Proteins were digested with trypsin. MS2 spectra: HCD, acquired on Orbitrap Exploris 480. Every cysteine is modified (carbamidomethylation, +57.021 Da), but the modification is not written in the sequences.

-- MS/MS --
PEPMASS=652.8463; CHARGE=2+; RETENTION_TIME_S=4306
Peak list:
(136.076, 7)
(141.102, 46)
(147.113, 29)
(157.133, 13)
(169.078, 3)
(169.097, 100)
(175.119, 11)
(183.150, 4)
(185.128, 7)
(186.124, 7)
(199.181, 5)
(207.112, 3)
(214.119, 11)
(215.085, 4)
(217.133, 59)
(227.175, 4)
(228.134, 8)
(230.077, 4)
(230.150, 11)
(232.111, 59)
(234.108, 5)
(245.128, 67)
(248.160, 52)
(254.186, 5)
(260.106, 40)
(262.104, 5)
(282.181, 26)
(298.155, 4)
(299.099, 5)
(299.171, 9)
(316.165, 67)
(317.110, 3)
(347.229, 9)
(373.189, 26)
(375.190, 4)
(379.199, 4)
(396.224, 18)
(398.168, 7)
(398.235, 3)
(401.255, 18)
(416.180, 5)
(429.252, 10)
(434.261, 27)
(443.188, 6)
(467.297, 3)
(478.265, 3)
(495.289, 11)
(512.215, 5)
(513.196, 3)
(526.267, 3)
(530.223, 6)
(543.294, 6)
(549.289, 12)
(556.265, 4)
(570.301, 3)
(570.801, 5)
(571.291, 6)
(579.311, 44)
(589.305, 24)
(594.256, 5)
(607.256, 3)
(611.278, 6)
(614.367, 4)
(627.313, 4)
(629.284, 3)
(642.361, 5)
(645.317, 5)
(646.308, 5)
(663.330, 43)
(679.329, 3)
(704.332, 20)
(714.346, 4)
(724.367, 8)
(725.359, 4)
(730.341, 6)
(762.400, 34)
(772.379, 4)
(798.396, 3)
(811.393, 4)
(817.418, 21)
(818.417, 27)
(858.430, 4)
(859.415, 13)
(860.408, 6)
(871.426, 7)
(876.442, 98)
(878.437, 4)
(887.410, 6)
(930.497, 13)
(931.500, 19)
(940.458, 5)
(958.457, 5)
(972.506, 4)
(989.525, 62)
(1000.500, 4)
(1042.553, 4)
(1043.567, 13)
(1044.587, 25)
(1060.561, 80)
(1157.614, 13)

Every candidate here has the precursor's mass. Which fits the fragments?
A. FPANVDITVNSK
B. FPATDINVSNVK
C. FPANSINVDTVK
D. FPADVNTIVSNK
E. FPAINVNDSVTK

E fits best.

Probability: 99%
Labelled peaks: {"internal-PA": 169.10, "y8": 876.44, "y10": 1060.56, "b2": 245.13, "b3": 316.17, "y9": 989.53, "a2": 217.13, "y2": 248.16, "internal-PA-CO": 141.10, "y11++": 579.31, "y6": 663.33, "y7": 762.40, "y1": 147.11, "y4": 434.26, "y7-NH3++": 373.19, "internal-PAI": 282.18, "internal-PAIN": 396.22, "a4": 401.26, "internal-AI-CO": 157.13, "y8-NH3": 859.42, "y11": 1157.61, "y5": 549.29, "internal-PAINV": 495.29, "internal-NV": 214.12, "y2-H2O": 230.15, "b4": 429.25, "internal-AIN": 299.17, "y3": 347.23, "internal-IN": 228.13, "b8": 871.43, "internal-NV-CO": 186.12, "internal-AI": 185.13, "internal-NVND": 443.19, "b5": 543.29, "y6-NH3": 646.31, "y11-NH3++": 570.80, "b9": 958.46, "internal-VNDS": 416.18, "b6": 642.36, "internal-NDS-H2O": 299.10, "y6-H2O": 645.32, "b9-H2O": 940.46, "internal-ND": 230.08, "y10-H2O": 1042.55, "b3-H2O": 298.16, "y8-H2O": 858.43, "a6": 614.37, "y9-NH3": 972.51, "y11-H2O++": 570.30, "internal-NDS": 317.11, "b5-NH3": 526.27}